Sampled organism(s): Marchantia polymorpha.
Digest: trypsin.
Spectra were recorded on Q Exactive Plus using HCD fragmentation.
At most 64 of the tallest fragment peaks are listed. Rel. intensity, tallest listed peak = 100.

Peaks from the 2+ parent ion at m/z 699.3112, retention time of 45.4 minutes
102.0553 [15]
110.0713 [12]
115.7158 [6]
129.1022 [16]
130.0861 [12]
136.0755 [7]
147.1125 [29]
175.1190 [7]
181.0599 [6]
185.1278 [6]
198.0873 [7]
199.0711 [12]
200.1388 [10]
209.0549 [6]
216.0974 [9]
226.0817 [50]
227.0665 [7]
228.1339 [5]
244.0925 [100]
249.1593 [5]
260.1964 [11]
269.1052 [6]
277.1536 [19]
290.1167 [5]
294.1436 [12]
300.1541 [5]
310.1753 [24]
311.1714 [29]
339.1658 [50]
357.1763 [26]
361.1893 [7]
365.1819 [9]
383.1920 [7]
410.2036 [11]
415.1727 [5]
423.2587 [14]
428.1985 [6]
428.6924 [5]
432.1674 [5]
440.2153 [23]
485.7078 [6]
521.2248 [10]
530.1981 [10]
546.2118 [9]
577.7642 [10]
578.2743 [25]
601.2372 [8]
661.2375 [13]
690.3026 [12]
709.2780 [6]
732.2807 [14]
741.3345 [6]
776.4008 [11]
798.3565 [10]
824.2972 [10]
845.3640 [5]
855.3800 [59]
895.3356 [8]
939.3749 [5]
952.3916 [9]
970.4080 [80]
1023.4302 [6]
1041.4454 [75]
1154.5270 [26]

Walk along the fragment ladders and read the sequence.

Charge 2+ and m/z 699.3112 put the neutral mass of the precursor at 1396.608 Da.

y series, read from the C-terminus, starting from water plus a proton (19.018):
y1 147.1125: +128.0947 = K
y2 310.1753: +163.0628 = Y
y4 578.2743: +268.0990 = a mass that would fit H + M
y5 741.3345: +163.0602 = Y
y6 798.3565: +57.0220 = G
y7 855.3800: +57.0235 = G
y8 970.4080: +115.0280 = D
y9 1041.4454: +71.0374 = A
y10 1154.5270: +113.0816 = L/I
Beyond the last y ion, up to the whole peptide (MH+): 243.09 = a mass that would fit D + Q, or E + N, or G + W

From the N-terminus, the b series, with one proton (1.007) as its origin:
b2 244.0925: +243.0852 = a mass that would fit D + Q, or E + N, or G + W
b3 357.1763: +113.0838 = L/I

Result: [243.0852 Da]LADGGY[268.0990 Da]YK, incomplete where a mass is shown. Leu and Ile weigh the same, so both are written L.

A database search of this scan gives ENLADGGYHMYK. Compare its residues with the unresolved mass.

Gap 243.0852 -> EN (243.086)
Gap 268.0990 -> HM (268.099)
Calculated mass 1396.608 Da; observed 1396.608 Da.

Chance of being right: 99%
Peaks accounted for: 147.1125 -> y1; 310.1753 -> y2; 578.2743 -> y4; 741.3345 -> y5; 798.3565 -> y6; 855.3800 -> y7; 970.4080 -> y8; 485.7078 -> y8(2+); 1041.4454 -> y9; 521.2248 -> y9(2+); 1154.5270 -> y10; 577.7642 -> y10(2+); 244.0925 -> b2; 357.1763 -> b3; 129.1022 -> y1-18; 130.0861 -> y1-17; 952.3916 -> y8-18; 1023.4302 -> y9-18; 226.0817 -> b2-18; 227.0665 -> b2-17; 339.1658 -> b3-18; 410.2036 -> b4-18; 102.0553 -> a1; 216.0974 -> a2; 690.3026 -> prec-18(2+); 185.1278 -> LA internal; 200.1388 -> NL-28 internal; 228.1339 -> NL internal; 269.1052 -> HM internal; 300.1541 -> LAD internal; 415.1727 -> GGYH internal; 432.1674 -> YHM internal; 110.0713 -> imm(H); 136.0755 -> imm(Y)